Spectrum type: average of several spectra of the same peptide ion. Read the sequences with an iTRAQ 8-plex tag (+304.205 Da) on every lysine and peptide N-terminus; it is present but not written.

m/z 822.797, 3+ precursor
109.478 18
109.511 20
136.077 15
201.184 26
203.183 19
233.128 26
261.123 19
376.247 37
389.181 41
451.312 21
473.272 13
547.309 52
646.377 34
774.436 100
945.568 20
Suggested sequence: AGNVQPYQFVLPPNWK (confidence 0.90)
Modifications: only the fixed ones; Chemical formula: C103[13C]14H176N28[15N]2O28; Calculated monoisotopic mass: 2465.3681 Da; Backbone bonds with an ion: 6 of 15; Protein: PsbP domain-containing protein 6, chloroplastic (PPD6, Q9LXX5)
Peak annotations: 136.077 (imm Y), 233.128 (internal-PY-CO), 261.123 (internal-PY), 376.247 (b1), 389.181 (internal-QPY), 451.312 (y1), 473.272 (y5++), 547.309 (b3), 646.377 (b4), 774.436 (b5)

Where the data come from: Organism(s): Arabidopsis thaliana. Fragment ions were generated by HCD.